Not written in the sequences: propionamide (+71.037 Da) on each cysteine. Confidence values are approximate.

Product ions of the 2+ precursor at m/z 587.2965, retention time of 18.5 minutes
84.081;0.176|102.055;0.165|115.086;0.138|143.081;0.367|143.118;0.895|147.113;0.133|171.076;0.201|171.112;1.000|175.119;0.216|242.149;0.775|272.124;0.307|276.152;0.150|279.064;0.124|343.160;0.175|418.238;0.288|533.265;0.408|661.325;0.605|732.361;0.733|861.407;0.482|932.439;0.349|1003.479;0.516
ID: AVAAEAQDTAAR, 0.99
Modified residues: none | Formula: C47H80N16O19 | Explained intensity: 90% | Bond coverage: 8 of 11 | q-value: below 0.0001 | Protein match: Laminin subunit alpha-5 (LAMA5, A0A3Q1MA79) | Organism: Bos taurus | Precursor neutral mass: 1172.578 Da
What each peak is:
  171.112 b2
  143.118 a2
  242.149 b3
  732.361 y7
  661.325 y6
  1003.479 y10
  861.407 y8
  533.265 y5
  143.081 int. AA
  932.439 y9
  272.124 int. AAE
  418.238 y4
  175.119 y1
  343.160 int. AAEA
  102.055 E immonium
  115.086 int. AA-CO

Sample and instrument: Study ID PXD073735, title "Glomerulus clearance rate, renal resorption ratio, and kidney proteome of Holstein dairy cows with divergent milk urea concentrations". The sample was obtained from Bos taurus. The sample: strain: German Holstein; material: kidney cortex and medulla; medium: total mixed ration, 15% crude protein. Proteins were digested with trypsin. Spectrometer: Q Exactive HF.